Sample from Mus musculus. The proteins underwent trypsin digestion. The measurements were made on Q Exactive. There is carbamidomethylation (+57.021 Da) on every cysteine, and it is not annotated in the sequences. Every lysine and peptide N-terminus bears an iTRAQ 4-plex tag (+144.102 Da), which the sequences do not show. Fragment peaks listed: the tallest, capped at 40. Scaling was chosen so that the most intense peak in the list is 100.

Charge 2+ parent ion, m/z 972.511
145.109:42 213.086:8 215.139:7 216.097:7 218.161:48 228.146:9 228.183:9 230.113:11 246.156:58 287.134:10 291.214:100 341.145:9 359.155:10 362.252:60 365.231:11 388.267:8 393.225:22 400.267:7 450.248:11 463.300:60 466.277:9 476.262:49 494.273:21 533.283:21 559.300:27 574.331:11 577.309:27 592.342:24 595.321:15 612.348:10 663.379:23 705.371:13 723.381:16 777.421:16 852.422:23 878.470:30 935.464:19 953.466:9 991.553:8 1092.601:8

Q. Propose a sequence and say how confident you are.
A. TFTTQETITNAETAK [99%]

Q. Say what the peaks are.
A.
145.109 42 intact tag
213.086 8 none
215.139 7 TI internal
216.097 7 TN internal
218.161 48 a1+
228.146 9 none
228.183 9 none
230.113 11 TQ internal
246.156 58 b1+
287.134 10 TNA internal
291.214 100 y1+
341.145 9 TQE-H2O internal
359.155 10 TQE internal
362.252 60 y2+
365.231 11 a2+
388.267 8 none
393.225 22 b2+
400.267 7 none
450.248 11 none
463.300 60 y3+
466.277 9 a3+
476.262 49 b3-H2O+
494.273 21 b3+
533.283 21 none
559.300 27 none
574.331 11 y4-H2O+
577.309 27 b4-H2O+
592.342 24 y4+
595.321 15 b4+
612.348 10 none
663.379 23 y5+
705.371 13 b5-H2O+
723.381 16 b5+
777.421 16 y6+
852.422 23 b6+
878.470 30 y7+
935.464 19 b7-H2O+
953.466 9 b7+
991.553 8 y8+
1092.601 8 y9+

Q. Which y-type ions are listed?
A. y1, y2, y3, y4, y5, y6, y7, y8 and y9.